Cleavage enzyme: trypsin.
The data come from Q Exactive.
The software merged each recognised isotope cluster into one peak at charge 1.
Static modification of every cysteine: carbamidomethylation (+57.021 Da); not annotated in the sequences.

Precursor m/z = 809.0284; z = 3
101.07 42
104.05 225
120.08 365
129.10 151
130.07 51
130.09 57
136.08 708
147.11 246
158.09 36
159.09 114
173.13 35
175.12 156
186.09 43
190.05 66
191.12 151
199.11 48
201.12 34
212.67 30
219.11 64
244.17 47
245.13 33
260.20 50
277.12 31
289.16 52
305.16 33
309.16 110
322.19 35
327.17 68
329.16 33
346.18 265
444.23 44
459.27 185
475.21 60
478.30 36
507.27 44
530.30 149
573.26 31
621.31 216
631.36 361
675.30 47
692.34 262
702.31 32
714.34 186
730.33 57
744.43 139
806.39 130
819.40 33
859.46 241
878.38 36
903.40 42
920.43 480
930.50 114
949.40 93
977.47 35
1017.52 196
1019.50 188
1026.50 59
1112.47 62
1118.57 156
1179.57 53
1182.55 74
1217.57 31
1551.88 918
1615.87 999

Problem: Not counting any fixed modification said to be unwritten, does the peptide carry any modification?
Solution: No, nothing to report.

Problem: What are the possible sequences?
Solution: VDMFEQQAYMYVNNANANFR, high

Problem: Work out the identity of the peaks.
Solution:
101.07,immonium Q
104.05,immonium M
120.08,immonium F
136.08,immonium Y
158.09,y_1-NH3
175.12,y_1
305.16,y_2-NH3
322.19,y_2
507.27,y_4
621.31,y_5
692.34,y_6
730.33,y_12-NH3 2+
806.39,y_7
878.38,b_7
903.40,y_8-NH3
920.43,y_8
949.40,b_8
1019.50,y_9
1112.47,b_9
1182.55,y_10

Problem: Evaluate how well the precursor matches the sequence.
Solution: We calculate m/z 809.0282, so the error is +0.3 ppm.

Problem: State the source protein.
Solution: 75 kDa invariant surface glycoprotein (Tb05.29K2.250, Q57VX7), residues 68 to 87.

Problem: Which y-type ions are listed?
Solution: y1, y2, y4, y5, y6, y7, y8, y9 and y10.

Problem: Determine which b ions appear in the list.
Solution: b7, b8 and b9.